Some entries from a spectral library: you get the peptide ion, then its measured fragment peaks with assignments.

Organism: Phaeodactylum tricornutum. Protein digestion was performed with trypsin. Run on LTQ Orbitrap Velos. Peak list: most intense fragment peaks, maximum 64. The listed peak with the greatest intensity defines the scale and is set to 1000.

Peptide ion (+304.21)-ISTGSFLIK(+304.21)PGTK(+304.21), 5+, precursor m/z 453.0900
[
139.087 : 98
141.101 : 165
143.100 : 233
145.109 : 167
147.109 : 182
149.117 : 96
153.108 : 496
155.082 : 106 PG internal
159.104 : 71
161.111 : 100
162.095 : 64
169.097 : 112
175.119 : 105
201.184 : 93
209.079 : 120
219.195 : 176
221.194 : 123
233.166 : 77
256.130 : 82 PGT internal
257.093 : 87
259.092 : 70
267.120 : 139
283.115 : 79
295.172 : 64
297.132 : 84
304.226 : 84
305.210 : 1000 cleaved tag
344.717 : 362 y4-H2O²⁺
353.722 : 934 y4²⁺
366.710 : 134
388.283 : 227
393.189 : 113
418.294 : 449 b1
424.283 : 669
436.551 : 73
440.245 : 118
451.315 : 537 y1
461.301 : 345
505.324 : 90 b2
523.312 : 67
529.359 : 74
536.793 : 82
546.384 : 78
548.358 : 103
552.363 : 139 y2
560.874 : 89
569.875 : 245 y5²⁺
574.384 : 109
587.193 : 77
604.884 : 97
609.384 : 272 y3
626.412 : 102 y6²⁺
659.471 : 107 LIK(+304.21) internal
663.394 : 64 b4
688.428 : 170 y4-H2O
706.438 : 681 y4
732.417 : 167 b5-H2O
750.426 : 164 b5
773.409 : 65
774.409 : 78
861.474 : 92
879.489 : 81 b6-H2O
897.498 : 371 b6
1010.578 : 156 b7
]
Certainty: fairly confident, 90%

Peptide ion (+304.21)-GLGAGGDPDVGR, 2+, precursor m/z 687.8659
[
110.071 : 49
112.087 : 45 imm(R-NH3)
139.086 : 44
141.099 : 34
143.101 : 46
145.108 : 56
147.109 : 38
149.117 : 38
157.097 : 202 VG internal
158.082 : 125
159.104 : 250
160.088 : 171
161.111 : 380
162.095 : 160
162.114 : 906
163.098 : 234
165.118 : 38
172.107 : 29
175.119 : 233 y1
201.184 : 146
203.184 : 67
205.190 : 105
213.087 : 137 DP internal
215.114 : 60 y2-NH3
218.177 : 126
219.194 : 83
221.193 : 28
223.201 : 41
232.140 : 50 y2
284.159 : 18
305.207 : 37
312.155 : 60 PDV internal
314.182 : 50 y3-NH3
331.209 : 706 y3
358.134 : 20
362.231 : 263 b1
386.202 : 27
425.288 : 19
429.210 : 20 y4-NH3
446.234 : 22 y4
447.320 : 102 a2
452.278 : 30
453.284 : 41
475.315 : 97 b2
483.258 : 33
525.272 : 18 y5-H2O
526.263 : 95 y5-NH3
528.368 : 33
532.337 : 78 b3
543.289 : 1000 y5
561.319 : 20
575.380 : 30 a4
603.375 : 38 b4
641.290 : 18 y6-NH3
660.392 : 24 b5
772.361 : 26 y8
832.443 : 163 b7
843.404 : 18 y9
900.417 : 70 y10
1013.504 : 30 y11
1044.525 : 49 b9
1070.523 : 183
1156.544 : 19
1230.628 : 21
]
Certainty: confident, 99%